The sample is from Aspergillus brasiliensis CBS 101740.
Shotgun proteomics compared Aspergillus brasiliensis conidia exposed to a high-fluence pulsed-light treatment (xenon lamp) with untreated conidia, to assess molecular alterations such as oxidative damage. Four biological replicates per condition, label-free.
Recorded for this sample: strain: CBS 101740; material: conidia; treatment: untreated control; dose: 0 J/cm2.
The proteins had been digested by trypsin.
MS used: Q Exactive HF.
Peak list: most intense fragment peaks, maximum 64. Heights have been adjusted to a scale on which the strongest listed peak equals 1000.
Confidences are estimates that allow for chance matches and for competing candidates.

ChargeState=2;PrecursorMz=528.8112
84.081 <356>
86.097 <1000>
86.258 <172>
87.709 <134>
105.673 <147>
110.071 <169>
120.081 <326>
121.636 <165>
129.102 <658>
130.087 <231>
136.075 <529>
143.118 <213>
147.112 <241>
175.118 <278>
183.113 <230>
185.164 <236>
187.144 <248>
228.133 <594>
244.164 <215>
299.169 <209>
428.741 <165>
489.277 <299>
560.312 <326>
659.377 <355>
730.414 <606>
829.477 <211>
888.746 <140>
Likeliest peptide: GAVVAVASLNR [99%]
Monoisotopic mass: 1055.6087 Da | Mass error: -0.8 ppm | Intensity explained: 43% | Bond coverage: 6 of 10 | Source protein: SUI1 domain-containing protein (ASPBRDRAFT_194597, A0A1L9UPN3) | Taxon: Aspergillus brasiliensis | Observed mass: 1055.608 Da | Order not fixed by the main ion series: G1-V3, S8-N10
What each peak is:
* 86.10 = Imm-L/I
* 175.12 = y1
* 228.13 = b3
* 489.28 = y4
* 560.31 = y5
* 659.38 = y6
* 730.41 = y7
* 829.48 = y8